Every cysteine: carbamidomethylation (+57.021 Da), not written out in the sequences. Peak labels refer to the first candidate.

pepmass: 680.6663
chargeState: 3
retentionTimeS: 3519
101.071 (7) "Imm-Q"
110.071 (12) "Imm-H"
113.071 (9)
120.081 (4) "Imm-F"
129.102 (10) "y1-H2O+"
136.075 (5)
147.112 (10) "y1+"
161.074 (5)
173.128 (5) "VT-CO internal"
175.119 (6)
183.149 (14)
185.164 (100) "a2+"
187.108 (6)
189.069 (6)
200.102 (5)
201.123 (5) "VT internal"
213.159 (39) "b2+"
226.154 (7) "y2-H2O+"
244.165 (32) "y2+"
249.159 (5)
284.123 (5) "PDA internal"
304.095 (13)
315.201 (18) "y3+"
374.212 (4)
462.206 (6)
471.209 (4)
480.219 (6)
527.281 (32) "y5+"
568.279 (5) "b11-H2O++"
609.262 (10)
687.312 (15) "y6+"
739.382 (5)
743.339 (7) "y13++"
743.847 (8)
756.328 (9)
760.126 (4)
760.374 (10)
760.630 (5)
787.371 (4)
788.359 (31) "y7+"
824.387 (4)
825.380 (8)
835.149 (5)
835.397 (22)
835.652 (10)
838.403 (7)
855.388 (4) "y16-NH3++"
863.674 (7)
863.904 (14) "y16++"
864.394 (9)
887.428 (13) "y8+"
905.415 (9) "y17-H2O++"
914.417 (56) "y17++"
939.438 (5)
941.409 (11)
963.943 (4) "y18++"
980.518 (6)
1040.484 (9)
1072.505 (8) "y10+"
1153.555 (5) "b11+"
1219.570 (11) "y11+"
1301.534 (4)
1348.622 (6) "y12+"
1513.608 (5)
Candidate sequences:
  LVTGPSHEFGQVTCPDAPK - 99%
Molecular formula: C89H138N24O29S | Monoisotopic mass: 2038.9782 Da | Precursor error: -0.6 ppm | Cleavages seen: 14 of 18 | Measured neutral mass: 2038.977 Da | Order taken from the database: G4-S6, G10-Q11, P15-D16

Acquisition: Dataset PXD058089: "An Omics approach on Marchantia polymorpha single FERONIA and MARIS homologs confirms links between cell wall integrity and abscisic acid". Sampled organism(s): Marchantia polymorpha. The sample: run type: fraction series; material: thallus with rhizoids; pooled conditions: Tak-1, Tak-2, Mpfer-1, Mpmri-1; extract: strong cation exchange fractionation; fraction: SCX fraction 8. The protease here was trypsin. Acquisition details: instrument Q Exactive Plus, fragmentation HCD.